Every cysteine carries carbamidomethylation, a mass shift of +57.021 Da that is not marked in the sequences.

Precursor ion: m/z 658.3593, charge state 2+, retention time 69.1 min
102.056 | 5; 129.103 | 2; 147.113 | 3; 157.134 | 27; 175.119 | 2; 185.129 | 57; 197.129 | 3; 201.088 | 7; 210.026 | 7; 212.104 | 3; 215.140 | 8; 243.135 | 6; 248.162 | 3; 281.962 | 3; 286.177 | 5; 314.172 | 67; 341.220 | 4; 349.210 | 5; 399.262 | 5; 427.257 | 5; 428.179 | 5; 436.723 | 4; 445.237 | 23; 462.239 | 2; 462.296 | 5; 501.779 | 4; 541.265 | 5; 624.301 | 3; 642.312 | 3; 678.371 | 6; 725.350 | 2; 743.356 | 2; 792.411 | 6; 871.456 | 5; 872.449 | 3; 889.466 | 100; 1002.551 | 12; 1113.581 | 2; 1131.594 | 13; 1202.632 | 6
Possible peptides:
1) LAELPNSELTTK - almost certain, 99%
Calculated monoisotopic mass: 1314.7031 Da
Bond coverage: 10 of 11
Measured neutral mass: 1314.704 Da
Fragment ions: 147.113 -> y1+, 248.162 -> y2+, 349.210 -> y3+, 462.296 -> y4+, 678.371 -> y6+, 792.411 -> y7+, 889.466 -> y8+, 445.237 -> y8++, 1002.551 -> y9+, 501.779 -> y9++, 1131.594 -> y10+, 1202.632 -> y11+, 185.129 -> b2+, 314.172 -> b3+, 427.257 -> b4+, 129.103 -> y1-H2O+, 871.456 -> y8-H2O+, 436.723 -> y8-NH3++, 1113.581 -> y10-H2O+, 157.134 -> a2+, 286.177 -> a3+, 399.262 -> a4+, 197.129 -> int LT-H2O, 201.088 -> int AE, 212.104 -> int PN, 215.140 -> int LT, 243.135 -> int EL, 428.179 -> int PNSE, 541.265 -> int PNSEL, 642.312 -> int PNSELT, 102.056 -> imm(E)

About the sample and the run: Proteolysis was carried out with trypsin. Instrument for these spectra: Q Exactive.